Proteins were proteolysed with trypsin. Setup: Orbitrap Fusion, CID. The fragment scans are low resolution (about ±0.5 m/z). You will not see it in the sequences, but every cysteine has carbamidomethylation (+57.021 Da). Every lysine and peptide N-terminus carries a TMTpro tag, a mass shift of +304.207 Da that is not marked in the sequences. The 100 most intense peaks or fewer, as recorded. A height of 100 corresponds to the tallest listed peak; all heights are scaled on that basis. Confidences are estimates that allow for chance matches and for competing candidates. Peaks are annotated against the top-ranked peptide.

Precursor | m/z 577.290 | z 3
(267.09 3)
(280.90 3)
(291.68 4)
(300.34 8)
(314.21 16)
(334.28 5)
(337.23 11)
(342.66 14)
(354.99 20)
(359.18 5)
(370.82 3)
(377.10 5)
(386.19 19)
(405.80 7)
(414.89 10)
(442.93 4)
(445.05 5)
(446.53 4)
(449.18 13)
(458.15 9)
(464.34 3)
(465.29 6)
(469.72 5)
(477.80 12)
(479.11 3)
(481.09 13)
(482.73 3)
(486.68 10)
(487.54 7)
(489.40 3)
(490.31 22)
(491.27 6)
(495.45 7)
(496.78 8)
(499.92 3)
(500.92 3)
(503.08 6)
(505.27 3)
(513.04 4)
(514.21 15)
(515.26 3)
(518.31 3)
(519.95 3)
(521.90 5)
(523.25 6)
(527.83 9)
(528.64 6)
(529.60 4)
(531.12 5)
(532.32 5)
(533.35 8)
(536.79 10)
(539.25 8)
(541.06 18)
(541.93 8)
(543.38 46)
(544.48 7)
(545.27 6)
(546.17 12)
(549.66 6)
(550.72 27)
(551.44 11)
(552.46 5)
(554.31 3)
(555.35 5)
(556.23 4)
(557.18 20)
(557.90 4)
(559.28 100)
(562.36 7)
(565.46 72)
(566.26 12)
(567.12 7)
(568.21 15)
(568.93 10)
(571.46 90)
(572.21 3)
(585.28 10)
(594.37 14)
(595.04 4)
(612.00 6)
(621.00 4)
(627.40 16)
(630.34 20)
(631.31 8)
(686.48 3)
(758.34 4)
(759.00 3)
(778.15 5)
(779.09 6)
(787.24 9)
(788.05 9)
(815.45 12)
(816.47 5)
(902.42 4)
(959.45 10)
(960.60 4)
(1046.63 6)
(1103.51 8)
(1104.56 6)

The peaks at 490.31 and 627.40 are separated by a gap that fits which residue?
Here the gap is 137.09, a match for histidine (H) with its residue mass of 137.06.

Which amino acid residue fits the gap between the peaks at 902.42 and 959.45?
The gap is 57.03, which matches glycine (G), residue mass 57.02.

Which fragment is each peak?
359.18 (y3 +PSR), 543.38 (y5 +PS), 630.34 (y6 +S), 758.34 (y7 +Q), 815.45 (y8 +G), 902.42 (y9 +S), 959.45 (y10 +G), 1103.51 (y12 +GS), 490.31 (b2 +GQ), 627.40 (b3 +H), 314.21 (b3²⁺), 342.66 (b4²⁺ +G), 386.19 (b5²⁺ +S), 414.89 (b6²⁺ +G), 458.15 (b7²⁺ +S), 486.68 (b8²⁺ +G), 550.72 (b9²⁺ +Q), 594.37 (b10²⁺ +S), 477.80 (b8-H2O²⁺), 585.28 (b10-H2O²⁺), 334.28 (a1), 571.46 (parent-H2O³⁺), 491.27 (b2+i), 544.48 (y5+i), 631.31 (y6+i), 816.47 (y8+i), 960.60 (y10+i), 1104.56 (y12+i)

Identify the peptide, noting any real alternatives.
GQHGSGSGQSPSPSR
ID confidence: 99%

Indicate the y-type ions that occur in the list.
y3, y5, y6, y7, y8, y9, y10 and y12.

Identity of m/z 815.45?
m/z 815.45 is due to y8, that is, the last 8 residues (GQSPSPSR), charge 1+.